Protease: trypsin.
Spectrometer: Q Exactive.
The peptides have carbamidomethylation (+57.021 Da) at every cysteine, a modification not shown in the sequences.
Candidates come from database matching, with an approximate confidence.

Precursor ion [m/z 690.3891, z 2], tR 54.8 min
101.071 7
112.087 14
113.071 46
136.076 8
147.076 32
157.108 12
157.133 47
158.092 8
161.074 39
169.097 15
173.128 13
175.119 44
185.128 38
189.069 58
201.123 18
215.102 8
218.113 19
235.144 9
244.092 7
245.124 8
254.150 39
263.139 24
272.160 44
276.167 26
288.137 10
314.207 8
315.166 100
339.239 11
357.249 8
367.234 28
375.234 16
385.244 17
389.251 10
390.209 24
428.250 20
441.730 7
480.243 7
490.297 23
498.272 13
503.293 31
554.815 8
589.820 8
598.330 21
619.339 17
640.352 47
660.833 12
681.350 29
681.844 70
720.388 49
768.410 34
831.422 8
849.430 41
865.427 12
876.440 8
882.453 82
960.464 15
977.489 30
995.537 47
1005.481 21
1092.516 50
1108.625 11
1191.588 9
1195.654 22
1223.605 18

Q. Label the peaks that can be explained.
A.
y1 +R: 175.12
y2 +T: 276.17
y3 +N: 390.21
y4 +L: 503.29
y5 +H: 640.35
y6 +Q: 768.41
y7 +N: 882.45
y7++: 441.73
y8 +L: 995.54
y8++: 498.27
y9 +L: 1108.63
y9++: 554.82
y10 +S: 1195.65
y10++: 598.33
b2 +AL: 185.13
b3 +S: 272.16
b4 +L: 385.24
y1-H2O: 157.11
y1-NH3: 158.09
y7-NH3: 865.43
y10-NH3++: 589.82
b3-H2O: 254.15
b4-H2O: 367.23
a2: 157.13
a4: 357.25
int(LS-CO): 173.13
int(LS): 201.12
int(LSL): 314.21
int(SLLN): 428.25
imm. Q: 101.07
imm. R-NH3: 112.09

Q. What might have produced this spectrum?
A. ALSLLNQHLNTR - almost certain
Probable co-eluting peptide: RPYNTLMELSR, 2+, precursor 690.36. Ions: y3 375.23, b7 876.44, b8 1005.48, y10 1223.61